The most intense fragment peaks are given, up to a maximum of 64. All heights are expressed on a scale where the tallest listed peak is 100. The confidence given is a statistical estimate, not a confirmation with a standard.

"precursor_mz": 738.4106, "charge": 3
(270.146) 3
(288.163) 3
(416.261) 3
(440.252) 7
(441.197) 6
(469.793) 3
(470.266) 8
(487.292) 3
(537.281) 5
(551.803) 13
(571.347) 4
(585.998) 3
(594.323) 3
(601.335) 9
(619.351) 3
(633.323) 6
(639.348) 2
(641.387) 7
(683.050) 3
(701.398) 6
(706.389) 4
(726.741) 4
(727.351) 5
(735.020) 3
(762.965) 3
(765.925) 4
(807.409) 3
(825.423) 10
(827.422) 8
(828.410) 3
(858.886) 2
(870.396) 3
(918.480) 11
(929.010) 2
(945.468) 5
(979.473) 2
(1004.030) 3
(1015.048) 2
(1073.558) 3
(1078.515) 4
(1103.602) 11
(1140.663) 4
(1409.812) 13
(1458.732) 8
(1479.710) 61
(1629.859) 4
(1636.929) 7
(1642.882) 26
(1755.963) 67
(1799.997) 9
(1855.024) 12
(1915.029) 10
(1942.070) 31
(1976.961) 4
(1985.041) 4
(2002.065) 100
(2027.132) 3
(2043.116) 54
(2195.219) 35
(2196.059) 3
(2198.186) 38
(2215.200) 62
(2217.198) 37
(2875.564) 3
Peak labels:
416.261 → y3 +QLR
487.292 → y4 +A
945.468 → y8
1073.558 → y9 +K
537.281 → y9(2+)
1642.882 → y13
1755.963 → y14 +I
1855.024 → y15 +V
1942.070 → y16 +S
2043.116 → y17 +T
571.347 → b6
1140.663 → b10
470.266 → y4-NH3
440.252 → b5-H2O
Peptide candidates:
1) GLTSVINQK[hydroxyisobutyryl]LKDDEVAQLR: 85%
Modified residues: hydroxyisobutyrylation on K9; Calculated mass: 2212.2063 Da; Mass error: +1.7 ppm; Share of listed intensity explained: 29%; Bonds covered: 9 of 18; From protein: L-lactate dehydrogenase B chain (Ldhb, P16125); Protein positions: 300-318; Order not shown by the fragments: G1-L2, N7-L10, D12-V15, Q17-R19

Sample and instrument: In terms of species, the sample is from Mus musculus. Sample conditions: material: kidney. Digestion of the proteins employed trypsin. Spectra from timsTOF Pro. Fragment m/z values are singly charged equivalents where a charge could be assigned, and as recorded otherwise.